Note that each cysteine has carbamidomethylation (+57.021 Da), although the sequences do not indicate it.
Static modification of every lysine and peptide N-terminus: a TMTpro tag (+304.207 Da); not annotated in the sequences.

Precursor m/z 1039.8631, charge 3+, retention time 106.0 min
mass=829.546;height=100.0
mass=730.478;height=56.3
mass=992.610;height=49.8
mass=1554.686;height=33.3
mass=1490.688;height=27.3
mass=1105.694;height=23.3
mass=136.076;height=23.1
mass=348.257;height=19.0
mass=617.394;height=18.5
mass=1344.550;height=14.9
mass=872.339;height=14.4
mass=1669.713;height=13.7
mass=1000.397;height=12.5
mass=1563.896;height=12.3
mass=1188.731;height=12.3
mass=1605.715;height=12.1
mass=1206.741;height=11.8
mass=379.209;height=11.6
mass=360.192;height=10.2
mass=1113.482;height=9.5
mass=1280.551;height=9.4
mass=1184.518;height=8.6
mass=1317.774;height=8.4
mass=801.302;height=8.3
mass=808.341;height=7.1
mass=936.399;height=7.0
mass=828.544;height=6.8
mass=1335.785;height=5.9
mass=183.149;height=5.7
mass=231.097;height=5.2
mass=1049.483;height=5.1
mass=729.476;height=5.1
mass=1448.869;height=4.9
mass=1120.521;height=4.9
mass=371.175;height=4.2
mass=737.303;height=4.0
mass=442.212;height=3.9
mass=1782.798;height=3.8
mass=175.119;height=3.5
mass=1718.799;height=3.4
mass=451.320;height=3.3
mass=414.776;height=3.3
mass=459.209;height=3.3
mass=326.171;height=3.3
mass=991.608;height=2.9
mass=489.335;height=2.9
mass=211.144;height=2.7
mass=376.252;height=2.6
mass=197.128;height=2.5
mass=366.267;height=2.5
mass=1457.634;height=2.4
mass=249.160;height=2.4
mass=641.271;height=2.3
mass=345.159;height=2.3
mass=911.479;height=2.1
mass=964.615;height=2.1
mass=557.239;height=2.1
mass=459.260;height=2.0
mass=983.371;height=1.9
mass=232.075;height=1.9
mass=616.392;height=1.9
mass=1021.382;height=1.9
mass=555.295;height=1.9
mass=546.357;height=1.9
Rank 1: ALGAIVYITEIDPICALQACM[+15.9949]DGFR, 99%
Theoretical neutral mass: 3116.5669 Da; Mass error: +0.2 ppm; Cleavages seen: 22 of 24; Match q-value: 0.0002; Source protein: S-adenosylhomocysteine hydrolase-like protein 1 (Ahcyl1, B5DFN2); Position in protein: 285-309; Measured neutral mass: 3116.567 Da; Residues whose order the peaks leave open: M21-D22, G23-F24
Peak labels:
b6: 829.546
b5: 730.478
b7: 992.610
y13: 1554.686
y13-CH4SO: 1490.688
b8: 1105.694
immonium Y: 136.076
a1: 348.257
b4: 617.394
y11: 1344.550
y7: 872.339
y14: 1669.713
y8: 1000.397
b12: 1563.896
b9-H2O: 1188.731
y14-CH4SO: 1605.715
b9: 1206.741
y3: 379.209
y9: 1113.482
y11-CH4SO: 1280.551
y10: 1184.518
b10-H2O: 1317.774
y6: 801.302
y7-CH4SO: 808.341
y8-CH4SO: 936.399
b10: 1335.785
PI-CO internal: 183.149
TE internal: 231.097
y9-CH4SO: 1049.483
b11: 1448.869
y10-CH4SO: 1120.521
PIC internal: 371.175
y6-CH4SO: 737.303
PICA internal: 442.212
y15: 1782.798
y1: 175.119
y15-CH4SO: 1718.799
TEID internal: 459.209
IDP internal: 326.171
b2: 489.335
PI internal: 211.144
b1: 376.252
y12: 1457.634
y5: 641.271
ICA internal: 345.159
a7: 964.615
y9++: 557.239
y8-NH3: 983.371
CA internal: 232.075
PICAL internal: 555.295
b3: 546.357

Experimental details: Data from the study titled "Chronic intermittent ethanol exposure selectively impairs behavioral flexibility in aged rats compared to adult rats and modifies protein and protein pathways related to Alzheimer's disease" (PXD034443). The sample was sourced from Rattus norvegicus. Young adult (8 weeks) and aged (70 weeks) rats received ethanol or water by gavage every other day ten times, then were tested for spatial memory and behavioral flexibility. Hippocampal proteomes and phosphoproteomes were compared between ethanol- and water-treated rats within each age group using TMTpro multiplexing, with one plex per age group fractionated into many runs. Proteins were digested with trypsin. Source instrument: Q Exactive HF.